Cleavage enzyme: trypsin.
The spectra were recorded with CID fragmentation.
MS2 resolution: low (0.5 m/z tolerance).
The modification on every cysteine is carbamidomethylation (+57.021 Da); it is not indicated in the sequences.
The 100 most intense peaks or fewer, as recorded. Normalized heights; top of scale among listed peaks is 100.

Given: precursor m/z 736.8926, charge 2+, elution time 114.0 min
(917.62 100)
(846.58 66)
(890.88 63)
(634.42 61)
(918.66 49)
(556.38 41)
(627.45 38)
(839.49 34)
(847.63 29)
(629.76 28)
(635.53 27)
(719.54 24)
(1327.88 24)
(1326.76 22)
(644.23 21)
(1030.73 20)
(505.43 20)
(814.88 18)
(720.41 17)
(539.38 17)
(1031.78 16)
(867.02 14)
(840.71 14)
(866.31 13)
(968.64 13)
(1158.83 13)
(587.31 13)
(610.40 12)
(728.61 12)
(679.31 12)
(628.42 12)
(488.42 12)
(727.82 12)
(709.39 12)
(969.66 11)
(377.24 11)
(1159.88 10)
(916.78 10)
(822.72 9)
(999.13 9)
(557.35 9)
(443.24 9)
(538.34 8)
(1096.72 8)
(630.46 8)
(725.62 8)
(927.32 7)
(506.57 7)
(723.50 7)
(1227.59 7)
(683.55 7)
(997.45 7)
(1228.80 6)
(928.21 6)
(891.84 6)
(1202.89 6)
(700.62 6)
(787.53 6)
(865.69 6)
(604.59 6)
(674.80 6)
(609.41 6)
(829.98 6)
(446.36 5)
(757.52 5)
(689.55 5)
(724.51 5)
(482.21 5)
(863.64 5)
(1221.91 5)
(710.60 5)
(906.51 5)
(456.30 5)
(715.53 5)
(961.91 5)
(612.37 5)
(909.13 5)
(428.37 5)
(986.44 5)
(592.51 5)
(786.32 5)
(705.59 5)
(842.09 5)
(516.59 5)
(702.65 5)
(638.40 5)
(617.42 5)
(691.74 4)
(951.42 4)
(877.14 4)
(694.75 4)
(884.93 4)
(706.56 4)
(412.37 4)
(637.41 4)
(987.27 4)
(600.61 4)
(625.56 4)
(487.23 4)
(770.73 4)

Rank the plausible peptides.
DAQQLAIVEQMVK, 99%

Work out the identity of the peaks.
377.24 (y3) | 443.24 (b4) | 488.42 (y4-NH3) | 505.43 (y4) | 506.57 (y4 isotope) | 538.34 (b5-H2O) | 539.38 (b5-NH3) | 556.38 (b5) | 557.35 (b5 isotope) | 609.41 (b6-H2O) | 610.40 (b6-NH3) | 617.42 (y5-NH3) | 627.45 (b6) | 628.42 (b6 isotope) | 634.42 (y5) | 635.53 (y5 isotope) | 644.23 (y11^2) | 715.53 (y6-H2O) | 723.50 (b7-NH3) | 727.82 (p-H2O^2) | 839.49 (b8) | 846.58 (y7) | 847.63 (y7 isotope) | 917.62 (y8) | 918.66 (y8 isotope) | 968.64 (b9) | 1030.73 (y9) | 1031.78 (y9 isotope) | 1096.72 (b10) | 1158.83 (y10) | 1159.88 (y10 isotope) | 1326.76 (b12)